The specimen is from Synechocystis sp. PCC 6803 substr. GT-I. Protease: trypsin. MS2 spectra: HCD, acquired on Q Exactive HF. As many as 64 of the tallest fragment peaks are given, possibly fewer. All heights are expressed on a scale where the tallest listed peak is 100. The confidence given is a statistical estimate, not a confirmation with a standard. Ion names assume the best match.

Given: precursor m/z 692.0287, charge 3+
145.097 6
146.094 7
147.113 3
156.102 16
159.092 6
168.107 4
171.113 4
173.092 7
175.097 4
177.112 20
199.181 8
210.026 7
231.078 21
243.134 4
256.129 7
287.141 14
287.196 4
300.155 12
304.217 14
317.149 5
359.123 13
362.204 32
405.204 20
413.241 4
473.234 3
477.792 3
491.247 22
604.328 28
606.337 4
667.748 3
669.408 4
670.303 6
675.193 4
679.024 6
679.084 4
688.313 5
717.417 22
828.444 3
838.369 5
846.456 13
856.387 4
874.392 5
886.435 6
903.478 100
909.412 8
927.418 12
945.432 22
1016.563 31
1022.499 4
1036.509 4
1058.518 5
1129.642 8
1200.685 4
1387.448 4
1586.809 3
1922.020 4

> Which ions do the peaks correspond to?
147.113  y(1) +K
362.204  y(3) +SQ
491.247  y(4) +E
604.328  y(5) +I
717.417  y(6) +L
846.456  y(7) +E
903.478  y(8) +G
1016.563  y(9) +L
1129.642  y(10) +L
1200.685  y(11) +A
173.092  b(2) +AT
688.313  b(7)
874.392  b(8) +W
945.432  b(9) +A
1058.518  b(10) +L
473.234  y(4)-H2O
828.444  y(7)-H2O
256.129  b(3)-H2O
670.303  b(7)-H2O
856.387  b(8)-H2O
927.418  b(9)-H2O
145.097  a(2)
171.113  int. LG
243.134  int. EL
300.155  int. LGE
413.241  int. LLGE
159.092  imm. W

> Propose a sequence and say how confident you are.
ATTADEVWALLGELIESQK
Confidence: very strong

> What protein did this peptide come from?
Slr1541 protein (slr1541, P73425), residues 2 to 20.

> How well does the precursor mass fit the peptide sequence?
Referenced to the computed m/z of 692.0283, the error is +0.6 ppm.